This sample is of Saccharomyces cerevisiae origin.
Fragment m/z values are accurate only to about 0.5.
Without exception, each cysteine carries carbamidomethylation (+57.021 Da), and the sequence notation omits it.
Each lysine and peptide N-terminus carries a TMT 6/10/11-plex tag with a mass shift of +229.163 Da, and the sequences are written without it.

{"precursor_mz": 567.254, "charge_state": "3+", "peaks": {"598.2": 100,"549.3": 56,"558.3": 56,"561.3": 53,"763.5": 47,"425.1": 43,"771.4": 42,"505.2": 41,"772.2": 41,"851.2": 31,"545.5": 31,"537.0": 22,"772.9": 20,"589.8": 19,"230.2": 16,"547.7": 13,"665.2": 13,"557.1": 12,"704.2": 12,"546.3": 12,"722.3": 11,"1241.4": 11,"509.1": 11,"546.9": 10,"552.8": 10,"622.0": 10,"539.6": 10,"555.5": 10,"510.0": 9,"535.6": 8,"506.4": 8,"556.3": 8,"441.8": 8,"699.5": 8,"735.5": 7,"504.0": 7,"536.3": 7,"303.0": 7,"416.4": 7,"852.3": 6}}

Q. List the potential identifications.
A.
1. CDCGEQFDRAGR (99%)

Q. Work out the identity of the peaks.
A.
303.0 y(3)
230.2 y(4)^2
425.1 y(7)^2
598.2 y(10)^2
505.2 b(2)
665.2 b(3)
722.3 b(4)
851.2 b(5)
1241.4 b(8)
699.5 b(9)^2
763.5 b(11)^2
557.1 y(5)-17
704.2 b(4)-18
561.3 precursor-18^3
852.3 b(5) 13C